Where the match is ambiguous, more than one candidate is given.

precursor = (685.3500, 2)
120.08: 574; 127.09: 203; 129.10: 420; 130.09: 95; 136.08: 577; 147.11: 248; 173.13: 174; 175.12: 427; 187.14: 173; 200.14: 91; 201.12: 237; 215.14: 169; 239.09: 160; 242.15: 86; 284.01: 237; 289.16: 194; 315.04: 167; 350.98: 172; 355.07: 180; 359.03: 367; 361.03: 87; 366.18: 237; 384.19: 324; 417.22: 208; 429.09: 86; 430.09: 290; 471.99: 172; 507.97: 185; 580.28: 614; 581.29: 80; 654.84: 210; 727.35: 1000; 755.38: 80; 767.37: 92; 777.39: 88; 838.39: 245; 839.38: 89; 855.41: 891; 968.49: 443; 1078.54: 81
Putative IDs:
#1 (carb)-ETKLQFYQNR (98%)
Chemical formula: C60H92N18O19 | Explained intensity: 53% | Bonds covered: 7 of 9 | Neutral mass: 1368.685 Da
Explained peaks:
120.08: 574 (imm(F)); 127.09: 203 (n/a); 129.10: 420 (n/a); 130.09: 95 (n/a); 136.08: 577 (imm(Y)); 147.11: 248 (n/a); 173.13: 174 (n/a); 175.12: 427 (y1); 187.14: 173 (n/a); 200.14: 91 (n/a); 201.12: 237 (n/a); 215.14: 169 (n/a); 239.09: 160 (n/a); 242.15: 86 (internal LQ); 284.01: 237 (n/a); 289.16: 194 (y2); 315.04: 167 (n/a); 350.98: 172 (n/a); 355.07: 180 (n/a); 359.03: 367 (n/a); 361.03: 87 (n/a); 366.18: 237 (n/a); 384.19: 324 (b3-H2O); 417.22: 208 (y3); 429.09: 86 (n/a); 430.09: 290 (n/a); 471.99: 172 (n/a); 507.97: 185 (n/a); 580.28: 614 (y4); 581.29: 80 (n/a); 654.84: 210 (n/a); 727.35: 1000 (y5); 755.38: 80 (n/a); 767.37: 92 (n/a); 777.39: 88 (n/a); 838.39: 245 (y6-NH3); 839.38: 89 (n/a); 855.41: 891 (y6); 968.49: 443 (y7); 1078.54: 81 (n/a)

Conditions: The origin of the sample is Homo sapiens. The fragmentation method was HCD.